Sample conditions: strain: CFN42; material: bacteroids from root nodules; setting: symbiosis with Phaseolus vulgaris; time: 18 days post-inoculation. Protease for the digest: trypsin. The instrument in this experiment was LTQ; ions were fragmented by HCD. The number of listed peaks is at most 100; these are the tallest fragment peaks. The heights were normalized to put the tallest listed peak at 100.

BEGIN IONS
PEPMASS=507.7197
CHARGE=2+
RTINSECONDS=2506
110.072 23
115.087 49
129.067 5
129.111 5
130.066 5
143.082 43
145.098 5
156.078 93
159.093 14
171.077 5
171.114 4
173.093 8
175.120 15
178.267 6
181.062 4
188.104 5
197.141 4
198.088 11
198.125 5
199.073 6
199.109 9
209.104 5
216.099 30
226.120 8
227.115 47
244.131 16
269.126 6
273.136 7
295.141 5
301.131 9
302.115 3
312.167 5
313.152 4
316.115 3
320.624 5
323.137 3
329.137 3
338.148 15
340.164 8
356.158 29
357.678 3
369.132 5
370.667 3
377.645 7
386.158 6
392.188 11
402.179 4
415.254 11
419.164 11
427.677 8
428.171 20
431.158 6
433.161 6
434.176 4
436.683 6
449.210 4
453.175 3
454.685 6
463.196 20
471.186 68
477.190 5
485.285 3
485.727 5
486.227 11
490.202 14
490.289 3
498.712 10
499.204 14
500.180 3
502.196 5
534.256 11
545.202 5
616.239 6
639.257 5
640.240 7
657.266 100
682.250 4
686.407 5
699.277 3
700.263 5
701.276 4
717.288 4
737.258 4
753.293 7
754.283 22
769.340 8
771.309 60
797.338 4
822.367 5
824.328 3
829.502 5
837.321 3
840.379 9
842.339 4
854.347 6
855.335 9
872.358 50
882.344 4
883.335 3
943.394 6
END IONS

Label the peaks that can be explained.
* 110.072 = immonium H
* 115.087 = a2
* 143.082 = b2
* 145.098 = internal AT-CO
* 156.078 = y1
* 159.093 = immonium W
* 173.093 = internal AT
* 188.104 = internal TN-CO
* 198.088 = internal TN-H2O
* 209.104 = y2-H2O
* 216.099 = internal TN
* 226.120 = b3-H2O
* 227.115 = y2
* 244.131 = b3
* 273.136 = internal NW-CO
* 301.131 = internal NW
* 302.115 = internal WD
* 316.115 = internal DEA
* 329.137 = y5^2
* 338.148 = y3-H2O
* 340.164 = b4-H2O
* 356.158 = y3
* 377.645 = y6-NH3^2
* 386.158 = y6^2
* 402.179 = internal TNW
* 427.677 = y7-H2O^2
* 428.171 = y7-NH3^2
* 431.158 = internal WDE
* 436.683 = y7^2
* 453.175 = y4-H2O
* 463.196 = y8-H2O^2
* 471.186 = y4
* 498.712 = parent-H2O^2
* 499.204 = parent-NH3^2
* 502.196 = internal WDEA
* 545.202 = internal NWDE
* 639.257 = y5-H2O
* 657.266 = y5
* 753.293 = y6-H2O
* 754.283 = y6-NH3
* 771.309 = y6
* 842.339 = b8-NH3
* 854.347 = y7-H2O
* 855.335 = y7-NH3
* 872.358 = y7
* 943.394 = y8

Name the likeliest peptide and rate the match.
AATNWDEAH, probability 99%

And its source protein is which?
DNA polymerase I (polA, Q2KDW0), residues 991 to 999.

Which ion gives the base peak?
m/z 657.266 is labelled y5, which refers to the last 5 residues (WDEAH), charge 1+.